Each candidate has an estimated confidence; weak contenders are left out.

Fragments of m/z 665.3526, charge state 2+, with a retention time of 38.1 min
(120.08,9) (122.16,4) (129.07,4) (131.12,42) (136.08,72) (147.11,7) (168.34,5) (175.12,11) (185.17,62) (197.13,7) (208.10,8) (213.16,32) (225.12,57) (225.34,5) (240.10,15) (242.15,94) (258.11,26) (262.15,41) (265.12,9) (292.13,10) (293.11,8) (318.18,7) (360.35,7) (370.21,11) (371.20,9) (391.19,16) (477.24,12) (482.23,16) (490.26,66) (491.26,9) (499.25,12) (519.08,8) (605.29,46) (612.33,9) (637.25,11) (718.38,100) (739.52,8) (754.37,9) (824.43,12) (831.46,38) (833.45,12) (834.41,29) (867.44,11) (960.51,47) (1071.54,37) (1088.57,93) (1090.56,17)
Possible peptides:
#1 LQQEILDVQ(+0.98)SR 0.99
Monoisotopic mass: 1328.6936 Da
Explained intensity: 63%
Cleavages seen: 9 of 10
Protein match: Advillin (AVIL, O75366)
Protein's organism: Homo sapiens
Order not fixed by the main ion series: L1-Q2
Fragment annotation: 175.12 (y1) | 262.15 (y2) | 391.19 (y3) | 490.26 (y4) | 605.29 (y5) | 718.38 (y6) | 831.46 (y7) | 960.51 (y8) | 1088.57 (y9) | 242.15 (b2) | 370.21 (b3) | 499.25 (b4) | 612.33 (b5) | 1071.54 (y9-17) | 225.12 (b2-17) | 482.23 (b4-17) | 240.10 (QE-18 internal) | 258.11 (QE internal) | 371.20 (QEI internal)

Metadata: Source organism: Homo sapiens. Proteins were cut into peptides with trypsin. Peptide fragmentation: HCD.